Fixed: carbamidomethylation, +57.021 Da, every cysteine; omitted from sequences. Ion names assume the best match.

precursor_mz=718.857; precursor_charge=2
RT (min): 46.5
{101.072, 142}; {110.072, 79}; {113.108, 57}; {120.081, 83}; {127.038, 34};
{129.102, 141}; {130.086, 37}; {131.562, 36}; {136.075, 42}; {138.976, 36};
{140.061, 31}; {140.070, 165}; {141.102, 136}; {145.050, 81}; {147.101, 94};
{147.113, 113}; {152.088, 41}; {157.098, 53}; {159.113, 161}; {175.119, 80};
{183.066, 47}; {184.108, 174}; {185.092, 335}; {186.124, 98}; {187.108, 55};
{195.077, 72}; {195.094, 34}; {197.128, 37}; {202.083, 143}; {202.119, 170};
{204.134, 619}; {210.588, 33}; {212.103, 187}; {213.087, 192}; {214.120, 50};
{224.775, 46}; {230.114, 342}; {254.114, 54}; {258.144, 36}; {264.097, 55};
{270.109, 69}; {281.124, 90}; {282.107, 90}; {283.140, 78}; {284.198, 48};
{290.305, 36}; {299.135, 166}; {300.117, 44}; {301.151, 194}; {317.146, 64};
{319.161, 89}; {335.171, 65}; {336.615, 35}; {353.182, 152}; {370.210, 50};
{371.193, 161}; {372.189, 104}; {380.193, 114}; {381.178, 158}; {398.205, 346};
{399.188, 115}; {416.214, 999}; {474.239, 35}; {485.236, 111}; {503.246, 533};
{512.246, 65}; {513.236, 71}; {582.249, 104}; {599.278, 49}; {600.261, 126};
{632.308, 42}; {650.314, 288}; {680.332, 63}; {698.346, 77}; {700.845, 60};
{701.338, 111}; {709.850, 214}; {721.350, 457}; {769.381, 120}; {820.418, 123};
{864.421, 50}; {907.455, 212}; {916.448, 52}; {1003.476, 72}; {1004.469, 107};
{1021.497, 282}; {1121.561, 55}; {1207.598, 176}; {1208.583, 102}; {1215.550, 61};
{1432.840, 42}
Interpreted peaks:
147.113  y1+ +K
204.134  y2+ +G
319.161  y3+ +D
503.246  y5+ +SP
650.314  y6+ +F
721.350  y7+ +A
820.418  y8+ +V
907.455  y9+ +S
1207.598  y12+ +SVN
230.114  b2+ +QT
317.146  b3+ +S
416.214  b4+ +V
1021.497  b10+
129.102  y1-H2O+
130.086  y1-NH3+
186.124  y2-H2O+
187.108  y2-NH3+
301.151  y3-H2O+
485.236  y5-H2O+
632.308  y6-H2O+
212.103  b2-H2O+
213.087  b2-NH3+
299.135  b3-H2O+
300.117  b3-NH3+
398.205  b4-H2O+
399.188  b4-NH3+
512.246  b5-H2O+
513.236  b5-NH3+
599.278  b6-H2O+
600.261  b6-NH3+
698.346  b7-H2O+
769.381  b8-H2O+
916.448  b9-H2O+
1003.476  b10-H2O+
1004.469  b10-NH3+
101.072  a1+
202.119  a2+
709.850  p-H2O++
157.098  internal-SP-CO
185.092  internal-SP
202.083  internal-NS
214.120  internal-VN
258.144  internal-SVA
270.109  internal-PDG
372.189  internal-NSVA
120.081  imm(F)
Putative peptide: QTSVNSVAFSPDGK
Confidence: very high, 99%
Could also be: none
Molecular formula: C61H97N17O23 | Monoisotopic mass: 1435.6943 Da | Explained intensity: 71% | Protein match: Nephrocystin 3-like N-terminal domain-containing protein (CHLRE_01g039500v5, A0A2K3E799) | Location: 1237-1250 | Observed mass: 1435.699 Da

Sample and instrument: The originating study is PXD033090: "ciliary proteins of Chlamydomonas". The sample comes from Chlamydomonas reinhardtii. Experimental condition: strain: 21gr (CC-1690, mt+); genotype: wild type; material: cilia. Proteins were subjected to digestion with trypsin. Recorded with HCD fragmentation (instrument: Q Exactive HF).